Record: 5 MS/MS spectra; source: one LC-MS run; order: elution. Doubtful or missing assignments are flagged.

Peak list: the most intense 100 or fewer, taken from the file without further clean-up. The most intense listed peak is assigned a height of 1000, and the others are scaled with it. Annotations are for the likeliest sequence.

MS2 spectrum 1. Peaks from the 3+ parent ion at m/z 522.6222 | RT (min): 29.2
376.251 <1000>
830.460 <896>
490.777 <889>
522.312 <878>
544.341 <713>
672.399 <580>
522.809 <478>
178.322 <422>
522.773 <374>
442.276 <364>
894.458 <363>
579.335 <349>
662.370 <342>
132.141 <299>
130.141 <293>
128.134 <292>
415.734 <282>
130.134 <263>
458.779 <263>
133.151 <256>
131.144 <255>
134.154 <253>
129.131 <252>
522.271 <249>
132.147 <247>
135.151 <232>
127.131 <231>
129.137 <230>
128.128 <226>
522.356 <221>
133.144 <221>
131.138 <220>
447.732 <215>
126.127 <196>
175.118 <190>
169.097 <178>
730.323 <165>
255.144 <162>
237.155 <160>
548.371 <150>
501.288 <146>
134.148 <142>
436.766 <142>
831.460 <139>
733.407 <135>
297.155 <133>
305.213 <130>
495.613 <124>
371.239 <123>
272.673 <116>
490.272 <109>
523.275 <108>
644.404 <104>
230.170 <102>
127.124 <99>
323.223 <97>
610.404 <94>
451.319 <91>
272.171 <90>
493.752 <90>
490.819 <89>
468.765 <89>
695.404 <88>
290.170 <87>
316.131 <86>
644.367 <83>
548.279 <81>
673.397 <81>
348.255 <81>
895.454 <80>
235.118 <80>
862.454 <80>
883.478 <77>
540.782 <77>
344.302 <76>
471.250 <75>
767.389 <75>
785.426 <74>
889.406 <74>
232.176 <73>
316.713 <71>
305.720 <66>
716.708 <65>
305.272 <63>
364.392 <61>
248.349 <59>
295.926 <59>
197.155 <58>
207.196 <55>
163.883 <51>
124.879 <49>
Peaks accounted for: 175.118 (y1+ +R), 272.171 (y2+ +P), 371.239 (y3+ +V), 442.276 (y4+ +A), 579.335 (y5+ +H), 290.170 (y5++), 894.458 (y8+ +PAM[+15.9949]), 447.732 (y8++), 376.251 (b1+ +[+304.2071]-A), 544.341 (b3+ +PA), 672.399 (b4+ +Q), 255.144 (y2-NH3+), 662.370 (y6-CH4SO+), 733.407 (y7-CH4SO+), 830.460 (y8-CH4SO+), 415.734 (y8-CH4SO++), 348.255 (a1+), 644.404 (a4+), 501.288 (precursor-CH4SO+++), 297.155 (internal-PAQ), 316.131 (internal-PAM[+15.9949]), 305.213 (tag ion), 126.127 (reporter ion), 127.124 (reporter ion), 127.131 (reporter ion), 128.128 (reporter ion), 128.134 (reporter ion), 129.131 (reporter ion), 129.137 (reporter ion), 130.134 (reporter ion), 130.141 (reporter ion), 131.138 (reporter ion), 131.144 (reporter ion), 132.141 (reporter ion), 132.147 (reporter ion), 133.144 (reporter ion), 133.151 (reporter ion), 134.148 (reporter ion), 134.154 (reporter ion), 135.151 (reporter ion), 673.397 (b4+ iso1), 831.460 (y8-CH4SO+ iso1), 895.454 (y8+ iso1)
Peptide candidates:
* [+304.2071]-APAQPAM[+15.9949]HAVPR (0.99)

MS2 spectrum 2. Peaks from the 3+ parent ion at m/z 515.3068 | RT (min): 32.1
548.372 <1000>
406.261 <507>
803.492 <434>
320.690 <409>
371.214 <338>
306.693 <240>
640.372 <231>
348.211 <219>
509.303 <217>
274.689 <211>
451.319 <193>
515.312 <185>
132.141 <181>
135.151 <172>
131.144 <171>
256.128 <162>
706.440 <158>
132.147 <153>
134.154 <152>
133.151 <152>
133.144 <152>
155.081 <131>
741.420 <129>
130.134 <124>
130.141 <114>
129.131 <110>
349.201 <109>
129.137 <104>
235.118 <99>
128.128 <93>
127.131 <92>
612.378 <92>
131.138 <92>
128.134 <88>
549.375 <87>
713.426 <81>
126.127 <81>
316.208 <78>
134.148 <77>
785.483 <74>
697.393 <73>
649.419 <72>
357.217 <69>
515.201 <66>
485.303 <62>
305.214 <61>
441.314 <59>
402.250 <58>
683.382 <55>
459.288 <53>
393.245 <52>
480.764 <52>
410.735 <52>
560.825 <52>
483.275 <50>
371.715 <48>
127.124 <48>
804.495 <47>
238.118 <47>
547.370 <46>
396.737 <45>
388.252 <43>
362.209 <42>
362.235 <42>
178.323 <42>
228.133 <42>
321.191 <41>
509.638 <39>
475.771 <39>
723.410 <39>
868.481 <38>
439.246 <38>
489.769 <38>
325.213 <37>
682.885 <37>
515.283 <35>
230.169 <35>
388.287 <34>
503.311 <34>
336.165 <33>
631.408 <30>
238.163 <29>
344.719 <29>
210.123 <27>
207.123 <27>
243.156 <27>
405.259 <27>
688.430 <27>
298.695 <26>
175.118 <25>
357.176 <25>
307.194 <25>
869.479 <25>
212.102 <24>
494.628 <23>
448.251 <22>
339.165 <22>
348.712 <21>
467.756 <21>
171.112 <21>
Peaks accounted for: 451.319 (y1+ +K[+304.2071]), 548.372 (y2+ +P), 274.689 (y2++), 649.419 (y3+ +T), 325.213 (y3++), 706.440 (y4+ +G), 803.492 (y5+ +P), 402.250 (y5++), 406.261 (b1+ +[+304.2071]-T), 503.311 (b2+ +P), 640.372 (b3+ +H), 320.690 (b3++), 741.420 (b4+ +T), 371.214 (b4++), 448.251 (b6++ +PG), 631.408 (y3-H2O+), 316.208 (y3-H2O++), 688.430 (y4-H2O+), 344.719 (y4-H2O++), 785.483 (y5-H2O+), 393.245 (y5-H2O++), 560.825 (y8-H2O++), 485.303 (b2-H2O+), 723.410 (b4-H2O+), 362.209 (b4-H2O++), 410.735 (b5-H2O++), 439.246 (b6-H2O++), 489.769 (b7-H2O++), 612.378 (a3+), 713.426 (a4+), 509.303 (precursor-H2O+++), 155.081 (internal-PG), 207.123 (internal-PH-CO), 235.118 (internal-PH), 238.118 (internal-TPG-H2O), 256.128 (internal-TPG), 336.165 (internal-PHT), 357.176 (internal-TPGT), 305.214 (tag ion), 126.127 (reporter ion), 127.124 (reporter ion), 127.131 (reporter ion), 128.128 (reporter ion), 128.134 (reporter ion), 129.131 (reporter ion), 129.137 (reporter ion), 130.134 (reporter ion), 130.141 (reporter ion), 131.138 (reporter ion), 131.144 (reporter ion), 132.141 (reporter ion), 132.147 (reporter ion), 133.144 (reporter ion), 133.151 (reporter ion), 134.148 (reporter ion), 134.154 (reporter ion), 135.151 (reporter ion), 321.191 (b3++ iso1), 371.715 (b4++ iso1), 509.638 (precursor-H2O+++ iso1), 549.375 (y2+ iso1), 804.495 (y5+ iso1)
Peptide candidates:
* [+304.2071]-TPHTPGTPK[+304.2071] (0.99)

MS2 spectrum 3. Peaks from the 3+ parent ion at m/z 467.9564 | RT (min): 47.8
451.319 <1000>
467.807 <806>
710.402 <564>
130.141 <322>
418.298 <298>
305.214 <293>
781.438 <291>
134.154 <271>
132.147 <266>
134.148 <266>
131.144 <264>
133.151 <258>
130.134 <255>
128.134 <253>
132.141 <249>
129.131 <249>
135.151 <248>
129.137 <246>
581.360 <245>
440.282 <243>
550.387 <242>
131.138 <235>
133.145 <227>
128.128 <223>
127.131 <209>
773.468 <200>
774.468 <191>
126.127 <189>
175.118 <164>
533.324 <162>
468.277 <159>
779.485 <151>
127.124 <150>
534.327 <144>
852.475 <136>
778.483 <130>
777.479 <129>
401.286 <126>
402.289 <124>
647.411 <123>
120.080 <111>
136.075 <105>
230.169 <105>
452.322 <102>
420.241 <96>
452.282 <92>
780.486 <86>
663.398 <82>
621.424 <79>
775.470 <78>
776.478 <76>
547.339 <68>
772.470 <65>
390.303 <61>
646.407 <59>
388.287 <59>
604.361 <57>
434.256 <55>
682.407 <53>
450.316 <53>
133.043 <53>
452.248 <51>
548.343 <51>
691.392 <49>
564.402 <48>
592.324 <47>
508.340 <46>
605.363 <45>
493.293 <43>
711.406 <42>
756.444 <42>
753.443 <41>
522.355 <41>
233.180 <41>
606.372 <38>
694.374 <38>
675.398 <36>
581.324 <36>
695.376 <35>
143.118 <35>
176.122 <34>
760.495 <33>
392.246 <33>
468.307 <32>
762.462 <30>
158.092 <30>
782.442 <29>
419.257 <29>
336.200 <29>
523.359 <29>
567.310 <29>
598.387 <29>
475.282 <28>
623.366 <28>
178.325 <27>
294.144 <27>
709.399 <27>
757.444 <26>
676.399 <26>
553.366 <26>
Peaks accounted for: 451.319 (y1+ +K[+304.2071]), 550.387 (y2+ +V), 621.424 (y3+ +A), 418.298 (b1+ +[+304.2071]-L), 581.360 (b2+ +Y), 710.402 (b3+ +E), 781.438 (b4+ +A), 852.475 (b5+ +A), 390.303 (a1+), 553.366 (a2+), 682.407 (a3+), 753.443 (a4+), 136.075 (imm. Y), 305.214 (tag ion), 126.127 (reporter ion), 127.124 (reporter ion), 127.131 (reporter ion), 128.128 (reporter ion), 128.134 (reporter ion), 129.131 (reporter ion), 129.137 (reporter ion), 130.134 (reporter ion), 130.141 (reporter ion), 131.138 (reporter ion), 131.144 (reporter ion), 132.141 (reporter ion), 132.147 (reporter ion), 133.145 (reporter ion), 133.151 (reporter ion), 134.148 (reporter ion), 134.154 (reporter ion), 135.151 (reporter ion), 452.322 (y1+ iso1), 711.406 (b3+ iso1), 782.442 (b4+ iso1)
Peptide candidates:
* [+304.2071]-LYEAAVK[+304.2071] (0.99)

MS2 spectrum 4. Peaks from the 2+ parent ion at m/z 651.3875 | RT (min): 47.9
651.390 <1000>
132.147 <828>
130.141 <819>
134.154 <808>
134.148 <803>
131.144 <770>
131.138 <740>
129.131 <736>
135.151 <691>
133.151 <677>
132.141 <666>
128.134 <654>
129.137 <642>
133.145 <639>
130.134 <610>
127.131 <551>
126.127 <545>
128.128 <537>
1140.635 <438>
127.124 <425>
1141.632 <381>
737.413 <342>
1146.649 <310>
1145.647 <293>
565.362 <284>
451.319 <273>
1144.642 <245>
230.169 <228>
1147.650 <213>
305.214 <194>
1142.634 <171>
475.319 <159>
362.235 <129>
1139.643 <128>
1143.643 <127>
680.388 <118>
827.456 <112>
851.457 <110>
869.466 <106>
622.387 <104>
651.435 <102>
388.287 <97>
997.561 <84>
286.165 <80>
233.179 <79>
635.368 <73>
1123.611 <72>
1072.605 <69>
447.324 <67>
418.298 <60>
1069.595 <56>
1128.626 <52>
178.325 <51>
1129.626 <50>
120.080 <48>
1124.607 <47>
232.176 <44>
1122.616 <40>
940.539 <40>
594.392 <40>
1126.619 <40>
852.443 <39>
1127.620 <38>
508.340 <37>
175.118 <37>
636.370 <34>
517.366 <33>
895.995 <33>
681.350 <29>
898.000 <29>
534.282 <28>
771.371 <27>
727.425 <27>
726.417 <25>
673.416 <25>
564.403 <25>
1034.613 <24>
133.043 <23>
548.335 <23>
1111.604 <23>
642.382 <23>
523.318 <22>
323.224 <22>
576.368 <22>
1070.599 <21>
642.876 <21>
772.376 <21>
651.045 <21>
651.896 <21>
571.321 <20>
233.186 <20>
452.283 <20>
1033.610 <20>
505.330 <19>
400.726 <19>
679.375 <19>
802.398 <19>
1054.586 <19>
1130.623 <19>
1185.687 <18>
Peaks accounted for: 451.319 (y1+ +K[+304.2071]), 508.340 (y2+ +G), 726.417 (y4+ +AM[+15.9949]), 505.330 (b2+ +[+304.2071]-VT), 576.368 (b3+ +A), 851.457 (b6+ +AM[+15.9949]G), 642.382 (precursor-H2O++), 642.876 (precursor-NH3++), 651.390 (precursor++), 305.214 (tag ion), 126.127 (reporter ion), 127.124 (reporter ion), 127.131 (reporter ion), 128.128 (reporter ion), 128.134 (reporter ion), 129.131 (reporter ion), 129.137 (reporter ion), 130.134 (reporter ion), 130.141 (reporter ion), 131.138 (reporter ion), 131.144 (reporter ion), 132.141 (reporter ion), 132.147 (reporter ion), 133.145 (reporter ion), 133.151 (reporter ion), 134.148 (reporter ion), 134.154 (reporter ion), 135.151 (reporter ion), 651.896 (precursor++ iso1)
Peptide candidates:
* [+304.2071]-VTAAM[+15.9949]GK[+304.2071] (0.35)
* [+304.2071]-LASSMGK[+304.2071] (0.25)
* none of these (0.40)
Another sequence also explains some of the peaks.

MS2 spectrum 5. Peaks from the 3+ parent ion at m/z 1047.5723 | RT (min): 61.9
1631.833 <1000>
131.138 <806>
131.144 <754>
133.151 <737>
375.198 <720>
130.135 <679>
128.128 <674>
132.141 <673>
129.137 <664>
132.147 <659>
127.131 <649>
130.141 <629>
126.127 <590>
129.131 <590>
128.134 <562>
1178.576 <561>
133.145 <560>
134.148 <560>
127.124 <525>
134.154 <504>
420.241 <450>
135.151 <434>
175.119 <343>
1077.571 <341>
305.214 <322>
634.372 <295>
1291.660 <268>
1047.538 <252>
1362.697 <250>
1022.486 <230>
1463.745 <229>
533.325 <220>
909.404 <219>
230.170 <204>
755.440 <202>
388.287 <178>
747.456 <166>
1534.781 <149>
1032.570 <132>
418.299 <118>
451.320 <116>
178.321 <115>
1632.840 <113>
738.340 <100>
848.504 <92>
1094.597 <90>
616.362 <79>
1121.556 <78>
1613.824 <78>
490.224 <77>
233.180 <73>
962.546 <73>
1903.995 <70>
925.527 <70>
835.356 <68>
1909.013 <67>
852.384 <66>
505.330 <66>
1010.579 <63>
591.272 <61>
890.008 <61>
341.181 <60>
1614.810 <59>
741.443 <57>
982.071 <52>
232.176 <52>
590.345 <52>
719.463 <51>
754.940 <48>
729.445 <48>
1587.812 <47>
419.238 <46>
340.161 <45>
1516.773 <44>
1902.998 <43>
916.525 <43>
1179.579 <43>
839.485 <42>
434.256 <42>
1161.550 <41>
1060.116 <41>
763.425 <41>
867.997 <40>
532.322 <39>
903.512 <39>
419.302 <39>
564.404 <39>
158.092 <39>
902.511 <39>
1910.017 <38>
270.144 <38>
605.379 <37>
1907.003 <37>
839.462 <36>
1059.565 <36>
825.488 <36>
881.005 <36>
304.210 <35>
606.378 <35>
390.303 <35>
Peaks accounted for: 175.119 (y1+ +R), 375.198 (y3+ +AE), 490.224 (y4+ +D), 591.272 (y5+ +T), 738.340 (y6+ +F), 852.384 (y7+ +N), 909.404 (y8+ +G), 1022.486 (y9+ +I), 1121.556 (y10+ +V), 1178.576 (y11+ +G), 1291.660 (y12+ +I), 1362.697 (y13+ +A), 1463.745 (y14+ +T), 1534.781 (y15+ +A), 1631.833 (y16+ +P), 1032.570 (y17++ +K[+304.2071]), 420.241 (b1+ +[+304.2071]-D), 533.325 (b2+ +I), 634.372 (b3+ +T), 747.456 (b4+ +L), 848.504 (b5+ +T), 962.546 (b6+ +N), 1077.571 (b7+ +D), 755.440 (b8++ +K[+304.2071]), 839.485 (b10++ +PA), 890.008 (b11++ +T), 925.527 (b12++ +A), 982.071 (b13++ +I), 1010.579 (b14++ +G), 1060.116 (b15++ +V), 158.092 (y1-NH3+), 835.356 (y7-NH3+), 1161.550 (y11-NH3+), 1516.773 (y15-H2O+), 1613.824 (y16-H2O+), 616.362 (b3-H2O+), 729.445 (b4-H2O+), 1059.565 (b7-H2O+), 881.005 (b11-H2O++), 916.525 (b12-H2O++), 505.330 (a2+), 719.463 (a4+), 270.144 (internal-PAT), 341.181 (internal-PATA), 763.425 (internal-TNDK[+304.2071]), 305.214 (tag ion), 126.127 (reporter ion), 127.124 (reporter ion), 127.131 (reporter ion), 128.128 (reporter ion), 128.134 (reporter ion), 129.131 (reporter ion), 129.137 (reporter ion), 130.135 (reporter ion), 130.141 (reporter ion), 131.138 (reporter ion), 131.144 (reporter ion), 132.141 (reporter ion), 132.147 (reporter ion), 133.145 (reporter ion), 133.151 (reporter ion), 134.148 (reporter ion), 134.154 (reporter ion), 135.151 (reporter ion), 1179.579 (y11+ iso1), 1632.840 (y16+ iso1)
Peptide candidates:
* [+304.2071]-DITLTNDK[+304.2071]PATAIGVIGNFTDAER (0.99)

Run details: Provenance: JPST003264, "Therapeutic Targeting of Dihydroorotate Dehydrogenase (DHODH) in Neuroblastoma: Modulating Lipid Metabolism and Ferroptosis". The material is from Homo sapiens. The study tests whether the multi-kinase inhibitor Regorafenib acts through DHODH inhibition in neuroblastoma. Proteomes of SK-N-BE(2)C cells treated with Regorafenib or DMSO were compared with DHODH shRNA knockdown and LacZ control cells, three biological replicates each. All samples were multiplexed in one TMTpro 18-plex set and fractionated. The sample: strain: SK-N-BE(2)C; material: cells; medium: DMEM with 10% fetal bovine serum; mixed conditions: Regorafenib vs DMSO vehicle, DHODH shRNA knockdown vs LacZ control; fraction: fraction 7. Cleavage enzyme: trypsin. Tandem mass spectra were obtained on Orbitrap Fusion Lumos by means of HCD fragmentation.